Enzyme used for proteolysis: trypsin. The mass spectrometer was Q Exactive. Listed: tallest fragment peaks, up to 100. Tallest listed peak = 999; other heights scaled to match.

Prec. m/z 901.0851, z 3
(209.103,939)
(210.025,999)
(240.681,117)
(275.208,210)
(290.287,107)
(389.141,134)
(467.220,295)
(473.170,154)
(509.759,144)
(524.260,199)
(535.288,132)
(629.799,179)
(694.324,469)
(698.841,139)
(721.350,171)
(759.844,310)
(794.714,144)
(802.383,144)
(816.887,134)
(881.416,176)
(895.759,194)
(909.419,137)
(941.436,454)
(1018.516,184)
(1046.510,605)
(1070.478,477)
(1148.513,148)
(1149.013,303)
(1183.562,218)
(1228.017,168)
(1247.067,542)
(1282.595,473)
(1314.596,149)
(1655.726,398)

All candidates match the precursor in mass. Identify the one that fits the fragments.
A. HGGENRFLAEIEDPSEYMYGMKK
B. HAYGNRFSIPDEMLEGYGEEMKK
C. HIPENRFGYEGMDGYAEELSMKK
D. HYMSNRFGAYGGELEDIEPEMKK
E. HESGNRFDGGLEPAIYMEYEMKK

Answer: B
b and y ions matched in the spectrum: 3 for A, 18 for B, 3 for C, 4 for D and 4 for E.

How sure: firm
Labelled peaks:
y2: 275.208
y4: 535.288
y6: 721.350
y8: 941.436
y9: 1070.478
y10: 1183.562
y11: 1314.596
y14: 1655.726
y21^2: 1247.067
y22^2: 1282.595
b2: 209.103
b8^2: 467.220
b9: 1046.510
b11^2: 629.799
b12^2: 694.324
b13^2: 759.844
b16^2: 909.419
b20^2: 1148.513
a9: 1018.516
int(PDEM): 473.170
b20^2 iso1: 1149.013